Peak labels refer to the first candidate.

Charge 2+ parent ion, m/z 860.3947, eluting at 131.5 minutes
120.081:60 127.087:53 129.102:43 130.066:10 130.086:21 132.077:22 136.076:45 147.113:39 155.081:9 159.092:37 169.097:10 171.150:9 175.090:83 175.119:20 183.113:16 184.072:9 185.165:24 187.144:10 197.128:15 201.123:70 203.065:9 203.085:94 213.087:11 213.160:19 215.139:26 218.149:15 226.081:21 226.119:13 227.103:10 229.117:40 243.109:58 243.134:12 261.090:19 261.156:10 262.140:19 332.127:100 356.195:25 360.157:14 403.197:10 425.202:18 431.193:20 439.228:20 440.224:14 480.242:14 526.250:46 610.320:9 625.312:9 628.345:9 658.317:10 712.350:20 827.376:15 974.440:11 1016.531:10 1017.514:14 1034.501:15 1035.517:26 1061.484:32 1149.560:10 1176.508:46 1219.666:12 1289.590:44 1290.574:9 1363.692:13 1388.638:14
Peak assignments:
ion	m/z
Imm-F	120.081
y1-H2O	129.102
y1-NH3	130.086
Imm-Y	136.076
y1	147.113
a2	175.090
internal VT-H2O	183.113
internal VL-CO	185.165
internal VT	201.123
internal DS	203.065
b2	203.085
internal VL	213.160
internal EV	229.117
internal ME	261.090
y2	262.140
b3	332.127
internal MEV	360.157
a4	403.197
y3	425.202
b4	431.193
y4	526.250
y5	625.312
y6	712.350
y7	827.376
y8	974.440
y9	1061.484
y10	1176.508
y11	1289.590
y12	1388.638
Plausible peptides:
1. AMEVLDSFDSVTYDK 0.99
Formula: C75H114N16O28S | Calculated mass: 1718.7709 Da | Error: +2.3 ppm | Cleavages seen: 13 of 14 | From protein: Aminopeptidase (anp-1, Q22317) | Protein's organism: Caenorhabditis elegans | Measured neutral mass: 1718.775 Da

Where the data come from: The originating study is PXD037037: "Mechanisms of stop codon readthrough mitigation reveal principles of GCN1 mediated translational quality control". The study covers Caenorhabditis elegans and Homo sapiens. Cleaved with trypsin. Recorded with HCD fragmentation (instrument: Q Exactive HF).